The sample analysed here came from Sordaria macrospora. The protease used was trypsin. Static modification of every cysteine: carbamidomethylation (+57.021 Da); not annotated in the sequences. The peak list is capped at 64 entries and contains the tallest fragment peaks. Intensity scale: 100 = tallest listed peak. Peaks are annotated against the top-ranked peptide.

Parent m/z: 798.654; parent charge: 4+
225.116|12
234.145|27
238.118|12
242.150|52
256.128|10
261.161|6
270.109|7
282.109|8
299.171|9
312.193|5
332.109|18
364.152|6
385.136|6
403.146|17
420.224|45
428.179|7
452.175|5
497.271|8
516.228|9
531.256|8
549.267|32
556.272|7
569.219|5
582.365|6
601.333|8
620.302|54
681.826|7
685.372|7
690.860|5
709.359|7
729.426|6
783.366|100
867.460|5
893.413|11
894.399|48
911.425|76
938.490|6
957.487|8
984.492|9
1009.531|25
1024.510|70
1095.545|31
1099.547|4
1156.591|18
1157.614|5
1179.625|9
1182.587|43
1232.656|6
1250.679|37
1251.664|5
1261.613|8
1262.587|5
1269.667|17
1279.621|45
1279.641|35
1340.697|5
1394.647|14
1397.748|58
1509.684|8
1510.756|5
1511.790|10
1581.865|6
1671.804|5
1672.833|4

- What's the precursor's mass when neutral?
  Mass (neutral) 3190.587 Da, computed as (m/z − 1.00728) × 4.

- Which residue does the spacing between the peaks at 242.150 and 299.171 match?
  That is a gap of 57.021, so it matches glycine (G) (residue mass 57.021).

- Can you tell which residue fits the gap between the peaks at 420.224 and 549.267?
  Here the gap is 129.043, a match for glutamate (E) with its residue mass of 129.043.

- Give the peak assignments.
  234.145 = y2+ | 238.118 = internal PSA-H2O | 242.150 = b2+ | 256.128 = internal PSA | 261.161 = internal FL | 270.109 = internal GPD | 299.171 = b3+ | 312.193 = internal PTL | 332.109 = internal TDD | 364.152 = internal YAE | 403.146 = internal ATDD | 420.224 = y3+ | 497.271 = internal PSALQ | 531.256 = y4-H2O+ | 549.267 = y4+ | 601.333 = internal PTLAAF | 620.302 = y5+ | 690.860 = b14-NH3++ | 783.366 = y6+ | 893.413 = y7-H2O+ | 894.399 = y7-NH3+ | 911.425 = y7+ | 1024.510 = y8+ | 1095.545 = y9+ | 1182.587 = y10+ | 1232.656 = b13-H2O+ | 1250.679 = b13+ | 1261.613 = y11-H2O+ | 1279.641 = y11+ | 1394.647 = y12+ | 1397.748 = b14+ | 1509.684 = y13+ | 1581.865 = b16+

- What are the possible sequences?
  IQGPDASKPTLAAFLATDDPSALQYAEWSK [0.99]

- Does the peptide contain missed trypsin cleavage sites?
  No site was missed.